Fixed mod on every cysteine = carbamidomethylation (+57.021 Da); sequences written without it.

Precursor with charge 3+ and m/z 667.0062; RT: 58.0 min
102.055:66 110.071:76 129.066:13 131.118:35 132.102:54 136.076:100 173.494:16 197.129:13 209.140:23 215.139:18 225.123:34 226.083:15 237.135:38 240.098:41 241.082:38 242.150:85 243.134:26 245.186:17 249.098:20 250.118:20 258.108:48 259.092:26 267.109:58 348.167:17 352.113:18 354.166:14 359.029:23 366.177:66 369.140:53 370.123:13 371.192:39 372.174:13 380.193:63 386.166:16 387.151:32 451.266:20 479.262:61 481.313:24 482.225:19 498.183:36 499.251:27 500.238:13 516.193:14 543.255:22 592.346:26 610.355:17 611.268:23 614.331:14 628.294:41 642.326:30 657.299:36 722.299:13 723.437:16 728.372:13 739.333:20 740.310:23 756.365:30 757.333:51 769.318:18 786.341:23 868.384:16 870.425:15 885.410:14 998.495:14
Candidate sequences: {"LQEQEELENYIEHVLL": "near certain, 99%"}
Formula: C89H139N21O31
Mass error: +1.1 ppm
Matched intensity: 60%
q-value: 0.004
Neutral mass: 1997.997 Da
Termini: one end was not made by the enzyme
Residues the ladder does not order: L1-Q2, E8-Y10, H13-V14
Annotated peaks:
102.055 → imm. E
110.071 → imm. H
132.102 → y1
136.076 → imm. Y
225.123 → b2-NH3
242.150 → b2
245.186 → y2
348.167 → int EHV-H2O
354.166 → b3-NH3
366.177 → int EHV
369.140 → int EQE-H2O
371.192 → b3
372.174 → int EEL
380.193 → int IEH
386.166 → int QEQ
387.151 → int EQE
479.262 → int IEHV
481.313 → y4
482.225 → b4-NH3
499.251 → b4
500.238 → int QEEL
516.193 → int EQEE
543.255 → int YIEH
592.346 → y5-H2O
610.355 → y5
611.268 → b5-NH3
628.294 → b5
723.437 → y6
739.333 → b6-H2O
740.310 → b6-NH3
757.333 → b6
870.425 → b7

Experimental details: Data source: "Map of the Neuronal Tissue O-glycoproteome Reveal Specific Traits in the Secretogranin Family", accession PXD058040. The origin of the sample is Homo sapiens. Conditions of this sample: strain: SH-SY5Y; material: conditioned culture medium (secretome); genotype: wild type; medium: serum-free RPMI. Enzyme: trypsin. The fragmentation method was HCD, and the measurements were made on Orbitrap Fusion.